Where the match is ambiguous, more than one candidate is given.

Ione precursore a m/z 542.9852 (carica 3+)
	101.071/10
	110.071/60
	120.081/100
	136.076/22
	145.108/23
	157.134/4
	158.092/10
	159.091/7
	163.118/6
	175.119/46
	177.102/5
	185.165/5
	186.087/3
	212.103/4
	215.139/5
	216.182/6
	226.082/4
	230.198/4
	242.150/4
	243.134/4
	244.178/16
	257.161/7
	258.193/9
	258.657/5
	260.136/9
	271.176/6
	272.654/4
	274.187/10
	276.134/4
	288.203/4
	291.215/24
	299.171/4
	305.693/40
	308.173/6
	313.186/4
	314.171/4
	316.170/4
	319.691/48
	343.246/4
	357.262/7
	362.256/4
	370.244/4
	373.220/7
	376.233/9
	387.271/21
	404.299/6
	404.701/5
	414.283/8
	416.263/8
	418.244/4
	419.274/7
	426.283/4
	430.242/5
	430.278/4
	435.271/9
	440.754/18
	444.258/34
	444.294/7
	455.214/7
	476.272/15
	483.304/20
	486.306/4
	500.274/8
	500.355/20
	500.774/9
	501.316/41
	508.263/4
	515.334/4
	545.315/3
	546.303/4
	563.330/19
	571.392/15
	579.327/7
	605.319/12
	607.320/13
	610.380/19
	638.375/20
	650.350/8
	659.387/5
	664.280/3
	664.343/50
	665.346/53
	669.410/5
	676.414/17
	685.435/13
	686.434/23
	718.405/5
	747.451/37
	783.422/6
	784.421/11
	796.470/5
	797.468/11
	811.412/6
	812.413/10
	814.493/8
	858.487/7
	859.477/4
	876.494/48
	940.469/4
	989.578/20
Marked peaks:
* 101.071 = imm. Q
* 110.071 = imm. H
* 120.081 = imm. F
* 145.108 = intact tag
* 158.092 = y1-NH3
* 175.119 = y1
* 215.139 = int LE-CO
* 216.182 = a1
* 242.150 = int LQ
* 243.134 = int LE
* 244.178 = b1
* 271.176 = y2-NH3
* 276.134 = int QF
* 288.203 = y2
* 308.173 = int GHL
* 313.186 = int ALQ
* 314.171 = int LEA
* 319.691 = b5(2+)
* 357.262 = b2
* 376.233 = b6(2+)
* 418.244 = y3-NH3
* 426.283 = b3-H2O
* 430.242 = y7-NH3(2+)
* 435.271 = y3
* 440.754 = b7(2+)
* 444.294 = b3
* 476.272 = b8(2+)
* 483.304 = b4-H2O
* 501.316 = b4
* 546.303 = y4-NH3
* 563.330 = y4
* 610.380 = a5
* 638.375 = b5
* 659.387 = y5-NH3
* 676.414 = y5
* 718.405 = b12-NH3(2+)
* 747.451 = y6
* 858.487 = y7-H2O
* 876.494 = y7
* 989.578 = y8
Proposed sequence: (+144.10)-VISGHLEALQFLR
Est. probability: 99%
Modifications: an iTRAQ 4-plex tag on the N-terminus | Molecular formula: C72[13C]3H123N20[15N]O19 | Monoisotopic mass: 1625.9375 Da | Mass error: -2.3 ppm | Explained intensity: 53% | Backbone bonds with an ion: 12 of 12 | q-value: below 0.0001 | Protein's organism: Mus musculus | Neutral mass: 1625.934 Da | Order not fixed by the main ion series: none

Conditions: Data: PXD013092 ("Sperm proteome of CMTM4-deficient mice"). The sample analysed here came from Mus musculus. Experimental condition: material: sperm; itraq mix: Cmtm4 knockout and wild type. The digest was prepared with trypsin. MS/MS acquired on Q Exactive.